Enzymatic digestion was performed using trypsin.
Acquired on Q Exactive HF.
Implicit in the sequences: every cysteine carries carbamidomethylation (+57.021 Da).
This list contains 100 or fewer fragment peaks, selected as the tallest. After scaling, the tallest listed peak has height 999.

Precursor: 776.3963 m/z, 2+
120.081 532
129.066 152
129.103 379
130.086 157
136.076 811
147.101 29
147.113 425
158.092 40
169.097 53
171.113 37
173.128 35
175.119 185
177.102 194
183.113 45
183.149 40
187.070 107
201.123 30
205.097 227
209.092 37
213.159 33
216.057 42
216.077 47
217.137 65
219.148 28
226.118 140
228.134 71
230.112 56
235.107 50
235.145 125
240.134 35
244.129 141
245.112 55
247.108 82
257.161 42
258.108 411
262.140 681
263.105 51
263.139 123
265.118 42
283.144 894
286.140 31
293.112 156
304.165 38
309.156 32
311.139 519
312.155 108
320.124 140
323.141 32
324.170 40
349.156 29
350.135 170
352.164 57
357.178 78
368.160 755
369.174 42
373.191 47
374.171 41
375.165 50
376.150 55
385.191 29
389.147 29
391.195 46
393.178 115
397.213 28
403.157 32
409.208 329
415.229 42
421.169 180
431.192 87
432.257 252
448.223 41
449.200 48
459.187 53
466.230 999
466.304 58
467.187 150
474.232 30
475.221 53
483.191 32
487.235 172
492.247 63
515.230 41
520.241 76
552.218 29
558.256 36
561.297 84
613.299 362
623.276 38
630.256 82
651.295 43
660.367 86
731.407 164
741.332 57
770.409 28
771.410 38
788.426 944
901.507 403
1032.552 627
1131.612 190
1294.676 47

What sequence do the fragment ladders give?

A precursor at m/z 776.3963 with charge 2+ means a neutral mass of 1550.778 Da.

y series (read from the C-terminus; start 19.018, water plus a proton):
y1 175.119: +156.101 = R
y 432.257: +257.138 = perhaps E + K, or R + T (order unknown)
y 561.297: +129.040 = E
y 660.367: +99.070 = V
y 731.407: +71.040 = A
y 788.426: +57.019 = G
y 901.507: +113.081 = L/I
y 1032.552: +131.045 = M
y 1131.612: +99.060 = V
y 1294.676: +163.064 = Y
From the final y ion to the whole peptide (MH+): 257.11 = perhaps A + W, or E + Q (order unknown)

Reading the b ions from the N-terminus, with a proton (1.007) as the start:
b 129.066: +128.059 = perhaps Q, or A + G (order unknown)
b 258.108: +129.042 = E
b 421.169: +163.061 = Y
b 520.241: +99.072 = V

Together the steps give [128.059]EYVMLGAVE[257.138]R, with each open stretch written as its mass. Leu and Ile weigh the same, so both are written L.

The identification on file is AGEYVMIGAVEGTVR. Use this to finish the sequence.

AG accounts for the 128.059 gap (calc. 128.059).
GTV accounts for the 257.138 gap (calc. 257.138).
The peptide's calculated mass is 1550.776 Da.

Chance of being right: 99%
Assigned peaks: 175.119 = y1 | 432.257 = y4 | 561.297 = y5 | 660.367 = y6 | 731.407 = y7 | 788.426 = y8 | 901.507 = y9 | 1032.552 = y10 | 1131.612 = y11 | 1294.676 = y12 | 129.066 = b2 | 258.108 = b3 | 421.169 = b4 | 520.241 = b5 | 158.092 = y1-NH3 | 257.161 = y2-NH3 | 415.229 = y4-NH3 | 770.409 = y8-H2O | 403.157 = b4-H2O | 230.112 = a3 | 393.178 = a4 | 492.247 = a5 | 228.134 = int. GAV | 286.140 = int. VEG | 350.135 = int. GEY | 357.178 = int. GAVE | 373.191 = int. MIGA | 449.200 = int. GEYV | 136.076 = immonium Y